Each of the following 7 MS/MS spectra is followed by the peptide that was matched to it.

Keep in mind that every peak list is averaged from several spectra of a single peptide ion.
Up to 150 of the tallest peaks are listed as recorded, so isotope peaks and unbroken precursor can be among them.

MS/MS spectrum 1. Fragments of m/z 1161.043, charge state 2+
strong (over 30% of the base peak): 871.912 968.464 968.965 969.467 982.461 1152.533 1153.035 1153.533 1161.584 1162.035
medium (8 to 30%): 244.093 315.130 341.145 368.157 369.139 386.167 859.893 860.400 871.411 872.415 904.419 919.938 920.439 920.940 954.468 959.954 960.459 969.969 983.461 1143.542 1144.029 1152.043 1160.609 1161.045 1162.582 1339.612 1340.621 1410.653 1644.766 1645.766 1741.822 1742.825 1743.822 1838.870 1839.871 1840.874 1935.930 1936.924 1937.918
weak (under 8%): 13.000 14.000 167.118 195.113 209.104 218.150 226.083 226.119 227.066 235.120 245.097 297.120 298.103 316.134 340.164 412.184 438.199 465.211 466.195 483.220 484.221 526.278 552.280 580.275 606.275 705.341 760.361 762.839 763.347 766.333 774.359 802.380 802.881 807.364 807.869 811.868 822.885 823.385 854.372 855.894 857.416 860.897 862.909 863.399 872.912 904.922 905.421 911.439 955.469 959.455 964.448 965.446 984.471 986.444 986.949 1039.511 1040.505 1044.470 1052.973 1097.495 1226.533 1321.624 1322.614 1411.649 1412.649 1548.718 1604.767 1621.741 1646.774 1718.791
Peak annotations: {"218.15": "y2 +AK", "606.28": "y6", "1097.50": "y10", "1226.53": "y11 +E", "1410.65": "y13 +AI", "1644.77": "y15 +PH", "822.89": "y15^2+", "1741.82": "y16 +P", "871.41": "y16^2+", "1838.87": "y17 +P", "919.94": "y17^2+", "1935.93": "y18 +P", "968.46": "y18^2+", "1039.51": "y20^2+ +AA", "244.09": "b2 +QD", "315.13": "b3 +A", "386.17": "b4 +A", "483.22": "b5 +P", "580.28": "b6 +P", "911.44": "b9 +PPH", "862.91": "y16-NH3^2+", "959.46": "y18-H2O^2+", "959.95": "y18-NH3^2+", "226.08": "b2-H2O", "227.07": "b2-NH3", "297.12": "b3-H2O", "298.10": "b3-NH3", "368.16": "b4-H2O", "369.14": "b4-NH3", "465.21": "b5-H2O", "466.20": "b5-NH3", "965.45": "b10-NH3", "1321.62": "b13-H2O", "1322.61": "b13-NH3", "986.44": "b19-NH3^2+", "552.28": "a6", "1152.04": "precursor-H2O^2+", "1152.53": "precursor-NH3^2+", "1161.05": "precursor^2+", "167.12": "internal-PP-CO", "195.11": "internal-PP", "209.10": "internal-HA", "235.12": "internal-PH", "526.28": "internal-PPPPH", "245.10": "b2 iso1", "316.13": "b3 iso1", "484.22": "b5 iso1", "823.39": "y15^2+ iso1", "863.40": "y16-NH3^2+ iso1", "871.91": "y16^2+ iso1", "872.42": "y16^2+ iso2", "872.91": "y16^2+ iso3", "920.44": "y17^2+ iso1", "920.94": "y17^2+ iso2", "960.46": "y18-NH3^2+ iso1", "968.97": "y18^2+ iso1", "969.47": "y18^2+ iso2", "969.97": "y18^2+ iso3", "986.95": "b19-NH3^2+ iso1", "1153.04": "precursor-NH3^2+ iso1", "1153.53": "precursor-NH3^2+ iso2", "1411.65": "y13 iso1", "1412.65": "y13 iso2", "1645.77": "y15 iso1", "1646.77": "y15 iso2", "1742.83": "y16 iso1", "1743.82": "y16 iso2", "1839.87": "y17 iso1", "1840.87": "y17 iso2", "1936.92": "y18 iso1", "1937.92": "y18 iso2"}
Peptide call: QDAAPPPPHAIEDGYRGTDDAK
ID confidence: 0.99

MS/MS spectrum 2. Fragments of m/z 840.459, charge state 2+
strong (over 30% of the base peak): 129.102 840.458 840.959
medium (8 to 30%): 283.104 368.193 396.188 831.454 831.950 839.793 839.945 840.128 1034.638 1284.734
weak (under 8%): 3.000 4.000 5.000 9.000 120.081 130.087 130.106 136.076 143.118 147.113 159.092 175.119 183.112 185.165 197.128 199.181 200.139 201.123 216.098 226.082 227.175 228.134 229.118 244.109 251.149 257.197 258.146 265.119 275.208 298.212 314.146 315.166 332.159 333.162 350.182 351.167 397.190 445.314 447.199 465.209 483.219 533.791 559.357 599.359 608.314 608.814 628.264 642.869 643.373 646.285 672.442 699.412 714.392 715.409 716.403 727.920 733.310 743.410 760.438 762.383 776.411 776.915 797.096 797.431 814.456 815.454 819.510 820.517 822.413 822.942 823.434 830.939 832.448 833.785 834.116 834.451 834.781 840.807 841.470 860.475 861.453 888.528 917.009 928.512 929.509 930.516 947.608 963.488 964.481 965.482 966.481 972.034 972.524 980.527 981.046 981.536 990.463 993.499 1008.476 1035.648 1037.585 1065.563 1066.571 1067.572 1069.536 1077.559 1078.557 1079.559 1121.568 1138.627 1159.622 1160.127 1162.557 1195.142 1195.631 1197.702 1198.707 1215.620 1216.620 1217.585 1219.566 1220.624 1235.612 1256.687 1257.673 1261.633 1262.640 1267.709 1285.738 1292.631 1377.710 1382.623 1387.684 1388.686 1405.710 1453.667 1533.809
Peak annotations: {"147.11": "y1 +K", "275.21": "y2 +K", "445.31": "y4 +GL", "559.36": "y5 +N", "672.44": "y6 +I", "819.51": "y7 +F", "947.61": "y8 +K", "1034.64": "y9 +S", "1197.70": "y10 +Y", "599.36": "y10^2+", "1284.73": "y11 +S", "642.87": "y11^2+", "699.41": "y12^2+ +I", "727.92": "y13^2+ +G", "226.08": "b2 +Q(pyro)N", "283.10": "b3 +G", "396.19": "b4 +I", "483.22": "b5 +S", "646.29": "b6 +Y", "733.31": "b7 +S", "1008.48": "b9 +KF", "1121.57": "b10 +I", "1235.61": "b11 +N", "1292.63": "b12 +G", "1405.71": "b13 +L", "1533.81": "b14 +K", "129.10": "y1-H2O", "130.09": "y1-NH3", "257.20": "y2-H2O", "1267.71": "y11-NH3", "465.21": "b5-H2O", "990.46": "b9-H2O", "1217.59": "b11-H2O", "1387.68": "b13-H2O", "368.19": "a4", "1377.71": "a13", "831.45": "precursor-H2O^2+", "831.95": "precursor-NH3^2+", "840.46": "precursor^2+", "183.11": "internal-IS-H2O", "200.14": "internal-IN-CO", "201.12": "internal-IS", "228.13": "internal-IN", "258.15": "internal-GIS", "120.08": "immonium F", "136.08": "immonium Y", "130.11": "y1-H2O iso1", "397.19": "b4 iso1", "643.37": "y11^2+ iso1", "820.52": "y7 iso1", "832.45": "precursor-NH3^2+ iso1", "840.96": "precursor^2+ iso1", "841.47": "precursor^2+ iso2", "1035.65": "y9 iso1", "1198.71": "y10 iso1", "1285.74": "y11 iso1", "1388.69": "b13-H2O iso1"}
Peptide call: Q(pyro)NGISYSKFINGLKK
ID confidence: 0.99

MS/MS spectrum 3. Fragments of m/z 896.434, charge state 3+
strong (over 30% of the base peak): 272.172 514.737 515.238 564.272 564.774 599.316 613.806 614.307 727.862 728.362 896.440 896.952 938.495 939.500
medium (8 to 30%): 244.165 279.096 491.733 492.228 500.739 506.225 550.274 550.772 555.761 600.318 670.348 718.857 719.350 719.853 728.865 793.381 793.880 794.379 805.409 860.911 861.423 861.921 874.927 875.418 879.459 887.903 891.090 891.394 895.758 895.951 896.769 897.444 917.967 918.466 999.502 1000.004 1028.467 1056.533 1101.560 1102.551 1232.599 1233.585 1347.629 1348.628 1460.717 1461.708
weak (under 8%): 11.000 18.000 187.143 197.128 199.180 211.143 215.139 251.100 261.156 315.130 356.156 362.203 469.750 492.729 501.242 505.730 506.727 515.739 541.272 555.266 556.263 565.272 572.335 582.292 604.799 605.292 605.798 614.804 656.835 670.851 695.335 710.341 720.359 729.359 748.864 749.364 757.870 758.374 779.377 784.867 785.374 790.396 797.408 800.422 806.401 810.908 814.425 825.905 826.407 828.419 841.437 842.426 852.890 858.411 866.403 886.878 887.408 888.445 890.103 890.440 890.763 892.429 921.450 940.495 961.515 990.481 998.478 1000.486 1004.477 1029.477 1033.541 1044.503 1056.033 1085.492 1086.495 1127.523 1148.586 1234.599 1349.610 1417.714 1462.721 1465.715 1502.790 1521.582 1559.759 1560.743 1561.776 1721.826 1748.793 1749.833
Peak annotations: {"244.17": "y2 +PK", "842.43": "y8", "1233.59": "y11 +MYP", "1028.47": "b10", "514.74": "b10^2+", "564.27": "b11^2+ +V", "613.81": "b12^2+ +V", "670.35": "b13^2+ +I", "727.86": "b14^2+ +D", "793.38": "b15^2+ +M", "1044.50": "b19^2+", "582.29": "y6-H2O", "1000.49": "y18-NH3^2+", "505.73": "b10-H2O^2+", "506.23": "b10-NH3^2+", "555.27": "b11-H2O^2+", "555.76": "b11-NH3^2+", "604.80": "b12-H2O^2+", "605.29": "b12-NH3^2+", "718.86": "b14-H2O^2+", "719.35": "b14-NH3^2+", "784.87": "b15-NH3^2+", "866.40": "b16-NH3^2+", "890.76": "precursor-NH3^3+", "896.44": "precursor^3+", "211.14": "internal-PL", "506.73": "b10-NH3^2+ iso1", "515.24": "b10^2+ iso1", "515.74": "b10^2+ iso2", "556.26": "b11-NH3^2+ iso1", "564.77": "b11^2+ iso1", "565.27": "b11^2+ iso2", "605.80": "b12-NH3^2+ iso1", "614.31": "b12^2+ iso1", "614.80": "b12^2+ iso2", "670.85": "b13^2+ iso1", "719.85": "b14-NH3^2+ iso1", "720.36": "b14-NH3^2+ iso2", "728.36": "b14^2+ iso1", "728.87": "b14^2+ iso2", "729.36": "b14^2+ iso3", "785.37": "b15-NH3^2+ iso1", "793.88": "b15^2+ iso1", "794.38": "b15^2+ iso2", "891.09": "precursor-NH3^3+ iso1", "896.77": "precursor^3+ iso1", "1029.48": "b10 iso1", "1234.60": "y11 iso1"}
Peptide call: QSGGRGQYGHVVIDMYPLEPGSN(deam)PK
ID confidence: 0.90

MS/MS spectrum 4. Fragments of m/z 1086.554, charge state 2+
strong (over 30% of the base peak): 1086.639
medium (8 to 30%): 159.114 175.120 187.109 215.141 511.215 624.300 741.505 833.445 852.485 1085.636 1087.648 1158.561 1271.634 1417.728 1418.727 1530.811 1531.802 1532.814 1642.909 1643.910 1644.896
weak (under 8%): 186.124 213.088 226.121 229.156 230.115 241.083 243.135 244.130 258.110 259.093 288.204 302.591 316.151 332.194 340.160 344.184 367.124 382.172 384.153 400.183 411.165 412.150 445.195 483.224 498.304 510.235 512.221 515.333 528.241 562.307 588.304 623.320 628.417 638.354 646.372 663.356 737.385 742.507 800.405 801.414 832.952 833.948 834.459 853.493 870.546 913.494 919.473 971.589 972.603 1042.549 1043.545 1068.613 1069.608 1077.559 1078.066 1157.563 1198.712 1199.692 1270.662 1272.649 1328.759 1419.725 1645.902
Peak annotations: {"332.19": "y4", "562.31": "y6 +MV", "663.36": "y7 +T", "800.41": "y8 +H", "913.49": "y9 +L", "1042.55": "y10 +E", "1157.56": "y11 +D", "1270.66": "y12 +I", "1417.73": "y13 +F", "1530.81": "y14 +L", "1643.91": "y15 +I", "258.11": "b2 +QE", "186.12": "y2-H2O", "187.11": "y2-NH3", "241.08": "b2-NH3", "412.15": "b4-H2O", "511.22": "b5-H2O", "624.30": "b6-H2O", "737.39": "b7-H2O", "230.12": "a2", "1077.56": "precursor-H2O^2+", "512.22": "b5-H2O iso1", "801.41": "y8 iso1", "1043.55": "y10 iso1", "1078.07": "precursor-H2O^2+ iso1", "1158.56": "y11 iso1", "1418.73": "y13 iso1", "1419.73": "y13 iso2", "1531.80": "y14 iso1", "1532.81": "y14 iso2", "1644.90": "y15 iso1", "1645.90": "y15 iso2"}
Peptide call: QEGN(deam)VILFIDELHTMVGAGK
ID confidence: 0.99

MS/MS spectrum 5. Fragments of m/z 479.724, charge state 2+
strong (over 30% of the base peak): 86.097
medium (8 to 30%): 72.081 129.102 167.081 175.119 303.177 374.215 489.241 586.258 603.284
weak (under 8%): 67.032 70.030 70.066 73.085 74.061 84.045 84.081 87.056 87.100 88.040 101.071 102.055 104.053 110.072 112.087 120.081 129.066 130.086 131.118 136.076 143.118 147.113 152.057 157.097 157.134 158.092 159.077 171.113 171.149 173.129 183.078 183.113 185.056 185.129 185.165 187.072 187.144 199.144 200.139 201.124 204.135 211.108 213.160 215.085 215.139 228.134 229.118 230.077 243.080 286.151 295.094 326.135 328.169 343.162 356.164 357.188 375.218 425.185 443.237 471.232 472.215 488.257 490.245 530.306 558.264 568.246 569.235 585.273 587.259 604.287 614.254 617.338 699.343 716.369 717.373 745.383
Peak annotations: {"175.12": "y1 +R", "303.18": "y2 +Q", "374.22": "y3 +A", "489.24": "y4 +N(deam)", "603.28": "y5 +N", "716.37": "y6 +L", "243.08": "b2 +Q(pyro)M", "356.16": "b3 +L", "158.09": "y1-NH3", "286.15": "y2-NH3", "357.19": "y3-NH3", "471.23": "y4-H2O", "472.22": "y4-NH3", "586.26": "y5-NH3", "699.34": "y6-NH3", "84.05": "a1", "215.09": "a2", "328.17": "a3", "159.08": "internal-N(deam)A-CO", "187.07": "internal-N(deam)A", "200.14": "internal-LN-CO", "228.13": "internal-LN", "230.08": "internal-NN(deam)", "343.16": "internal-LNN(deam)", "86.10": "immonium L/I", "87.06": "immonium N", "101.07": "immonium Q", "104.05": "immonium M", "112.09": "immonium R-NH3", "87.10": "immonium L/I iso1", "375.22": "y3 iso1", "490.25": "y4 iso1", "587.26": "y5-NH3 iso1", "604.29": "y5 iso1", "717.37": "y6 iso1"}
Peptide call: Q(pyro)MLNN(deam)AQR
ID confidence: 0.85
Also possible: Q(pyro)MLN(deam)NAQR [0.15]

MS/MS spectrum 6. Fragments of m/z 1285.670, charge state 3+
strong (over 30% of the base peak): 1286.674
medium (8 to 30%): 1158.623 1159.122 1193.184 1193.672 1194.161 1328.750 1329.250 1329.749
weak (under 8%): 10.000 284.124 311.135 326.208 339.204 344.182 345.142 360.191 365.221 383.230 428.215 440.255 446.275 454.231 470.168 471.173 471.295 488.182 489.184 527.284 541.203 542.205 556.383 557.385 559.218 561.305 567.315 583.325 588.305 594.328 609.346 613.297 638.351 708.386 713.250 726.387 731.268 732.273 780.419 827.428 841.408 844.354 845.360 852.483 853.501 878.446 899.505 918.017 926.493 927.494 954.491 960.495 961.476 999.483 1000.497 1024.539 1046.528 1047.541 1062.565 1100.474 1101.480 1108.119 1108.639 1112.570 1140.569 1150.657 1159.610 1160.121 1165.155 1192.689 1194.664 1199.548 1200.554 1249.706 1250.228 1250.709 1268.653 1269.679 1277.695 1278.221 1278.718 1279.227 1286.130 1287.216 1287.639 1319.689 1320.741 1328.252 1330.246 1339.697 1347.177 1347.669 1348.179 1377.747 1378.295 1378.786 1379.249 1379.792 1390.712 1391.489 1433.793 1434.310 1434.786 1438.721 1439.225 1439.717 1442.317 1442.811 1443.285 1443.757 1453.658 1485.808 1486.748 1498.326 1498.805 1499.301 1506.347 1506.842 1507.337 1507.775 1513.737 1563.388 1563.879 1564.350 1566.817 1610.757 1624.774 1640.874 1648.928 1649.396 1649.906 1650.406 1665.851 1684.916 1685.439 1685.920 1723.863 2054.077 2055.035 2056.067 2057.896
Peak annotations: {"556.38": "y5", "1108.12": "y20^2+", "1193.18": "y22^2+ +GL", "1249.71": "y23^2+ +I", "1278.22": "y24^2+ +G", "1328.75": "y25^2+ +T", "1378.30": "y26^2+ +V", "1442.32": "y27^2+ +Q", "1506.35": "y28^2+ +Q", "1648.93": "y31^2+ +GDL", "488.18": "b5", "559.22": "b6 +A", "731.27": "b8 +GD", "844.35": "b9 +L", "1100.47": "b11 +QQ", "1199.55": "b12 +V", "1269.68": "y24-NH3^2+", "1433.79": "y27-NH3^2+", "470.17": "b5-H2O", "541.20": "b6-H2O", "713.25": "b8-H2O", "1453.66": "b15-NH3", "345.14": "internal-TAGD", "471.17": "b5-H2O iso1", "489.18": "b5 iso1", "542.21": "b6-H2O iso1", "557.39": "y5 iso1", "732.27": "b8 iso1", "845.36": "b9 iso1", "1101.48": "b11 iso1", "1108.64": "y20^2+ iso1", "1193.67": "y22^2+ iso1", "1194.16": "y22^2+ iso2", "1194.66": "y22^2+ iso3", "1200.55": "b12 iso1", "1250.23": "y23^2+ iso1", "1250.71": "y23^2+ iso2", "1278.72": "y24^2+ iso1", "1279.23": "y24^2+ iso2", "1329.25": "y25^2+ iso1", "1329.75": "y25^2+ iso2", "1330.25": "y25^2+ iso3", "1378.79": "y26^2+ iso1", "1434.31": "y27-NH3^2+ iso1", "1442.81": "y27^2+ iso1", "1506.84": "y28^2+ iso1", "1507.34": "y28^2+ iso2"}
Peptide call: Q(pyro)SGMTAGDLQQVTGIGLSTLQN(deam)YEAGLRQPSIPAIKK
ID confidence: 0.90

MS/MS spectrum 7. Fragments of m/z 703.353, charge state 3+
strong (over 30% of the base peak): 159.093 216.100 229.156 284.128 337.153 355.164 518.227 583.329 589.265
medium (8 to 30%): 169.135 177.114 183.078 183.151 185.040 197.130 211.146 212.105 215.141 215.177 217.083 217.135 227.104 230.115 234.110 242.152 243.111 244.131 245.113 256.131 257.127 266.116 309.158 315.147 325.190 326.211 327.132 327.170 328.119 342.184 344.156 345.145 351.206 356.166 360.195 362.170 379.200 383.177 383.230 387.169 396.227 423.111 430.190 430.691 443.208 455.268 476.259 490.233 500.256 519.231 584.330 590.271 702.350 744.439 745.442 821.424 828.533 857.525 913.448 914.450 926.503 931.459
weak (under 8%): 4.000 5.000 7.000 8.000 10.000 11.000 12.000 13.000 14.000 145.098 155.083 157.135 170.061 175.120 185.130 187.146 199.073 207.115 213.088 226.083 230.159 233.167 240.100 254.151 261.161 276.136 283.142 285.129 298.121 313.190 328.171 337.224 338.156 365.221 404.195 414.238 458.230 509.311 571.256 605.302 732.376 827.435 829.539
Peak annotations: {"234.11": "y2 +NT", "362.17": "y3 +Q", "183.08": "b2 +Q(pyro)A", "284.13": "b3 +T", "355.16": "b4 +A", "518.23": "b5 +Y", "589.27": "b6 +A", "931.46": "b9 +LQT", "216.10": "y2-H2O", "217.08": "y2-NH3", "344.16": "y3-H2O", "345.15": "y3-NH3", "458.23": "y4-NH3", "605.30": "y5-NH3", "732.38": "y6-H2O", "266.12": "b3-H2O", "337.15": "b4-H2O", "571.26": "b6-H2O", "913.45": "b9-H2O", "155.08": "a2", "256.13": "a3", "327.17": "a4", "490.23": "a5", "244.13": "internal-ATA", "313.19": "internal-ALQ", "404.20": "internal-QQF", "414.24": "internal-ALQT", "443.21": "internal-WQQ", "476.26": "internal-YALQ", "590.27": "internal-WQQF", "159.09": "immonium W", "285.13": "b3 iso1", "328.17": "a4 iso1", "338.16": "b4-H2O iso1", "356.17": "b4 iso1", "519.23": "b5 iso1", "914.45": "b9-H2O iso1"}
Peptide call: Q(pyro)ATAYALQTLWQQFLQNT
ID confidence: 0.90

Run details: This one is from Escherichia coli. Method used for fragmentation: HCD.